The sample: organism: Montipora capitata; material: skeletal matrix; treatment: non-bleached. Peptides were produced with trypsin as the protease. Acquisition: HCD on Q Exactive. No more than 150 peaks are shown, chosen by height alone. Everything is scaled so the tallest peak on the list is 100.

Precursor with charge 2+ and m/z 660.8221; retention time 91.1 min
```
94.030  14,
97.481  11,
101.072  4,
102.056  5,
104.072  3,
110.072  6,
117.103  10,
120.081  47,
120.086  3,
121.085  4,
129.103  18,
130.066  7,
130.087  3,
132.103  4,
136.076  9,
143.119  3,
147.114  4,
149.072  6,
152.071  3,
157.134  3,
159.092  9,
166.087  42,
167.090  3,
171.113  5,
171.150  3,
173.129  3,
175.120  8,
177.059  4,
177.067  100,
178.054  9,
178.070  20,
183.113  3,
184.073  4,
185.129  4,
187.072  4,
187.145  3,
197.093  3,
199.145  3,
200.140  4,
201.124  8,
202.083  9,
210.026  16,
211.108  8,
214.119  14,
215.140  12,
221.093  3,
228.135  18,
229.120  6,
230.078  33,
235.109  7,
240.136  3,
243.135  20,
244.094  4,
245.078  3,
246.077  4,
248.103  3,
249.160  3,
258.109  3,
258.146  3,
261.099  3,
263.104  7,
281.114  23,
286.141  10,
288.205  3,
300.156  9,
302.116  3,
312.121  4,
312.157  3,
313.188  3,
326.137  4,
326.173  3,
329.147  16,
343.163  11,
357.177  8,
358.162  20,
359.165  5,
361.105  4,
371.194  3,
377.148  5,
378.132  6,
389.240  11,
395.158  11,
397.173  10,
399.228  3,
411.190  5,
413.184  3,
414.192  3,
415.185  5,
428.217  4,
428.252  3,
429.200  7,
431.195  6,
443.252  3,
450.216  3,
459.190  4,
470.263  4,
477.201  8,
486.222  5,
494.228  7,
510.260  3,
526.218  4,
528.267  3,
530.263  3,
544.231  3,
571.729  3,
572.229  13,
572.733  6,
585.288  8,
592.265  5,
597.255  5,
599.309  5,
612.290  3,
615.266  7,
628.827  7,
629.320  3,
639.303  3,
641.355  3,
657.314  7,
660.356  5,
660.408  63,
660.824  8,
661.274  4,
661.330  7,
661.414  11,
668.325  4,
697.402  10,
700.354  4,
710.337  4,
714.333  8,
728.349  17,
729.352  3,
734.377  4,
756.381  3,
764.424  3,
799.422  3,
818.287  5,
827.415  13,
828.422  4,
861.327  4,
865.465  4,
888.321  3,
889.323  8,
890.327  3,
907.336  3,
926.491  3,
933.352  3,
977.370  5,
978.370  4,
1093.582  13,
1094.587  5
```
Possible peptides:
* LEDLADAVVNDF: confident, 98%
Modifications: none
Molecular formula: C58H89N13O22
Bond coverage: 8 of 11
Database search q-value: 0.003
Observed mass: 1319.630 Da
Termini: one end was not made by the enzyme
Stretches of unproven order: L1-E2, L4-D6
Identified fragments: 102.056: immonium E | 120.081: immonium F | 121.085: immonium F iso1 | 166.087: y1 | 167.090: y1 iso1 | 215.140: a2 | 243.135: b2 | 258.109: internal-ADA | 263.104: y2-H2O | 281.114: y2 | 286.141: internal-DAV | 300.156: internal-DLA | 313.188: internal-VVN | 329.147: internal-VND | 357.177: internal-ADAV | 358.162: b3 | 359.165: b3 iso1 | 371.194: internal-LADA | 377.148: y3-H2O | 378.132: y3-NH3 | 395.158: y3 | 415.185: internal-DLAD | 428.217: internal-VVND | 429.200: internal-EDLA | 477.201: y4-NH3 | 494.228: y4 | 629.320: a6 | 639.303: b6-H2O | 657.314: b6 | 660.824: precursor^2+ | 661.330: precursor^2+ iso1 | 700.354: a7 | 710.337: b7-H2O | 728.349: b7 | 729.352: b7 iso1 | 799.422: a8 | 827.415: b8 | 828.422: b8 iso1 | 926.491: b9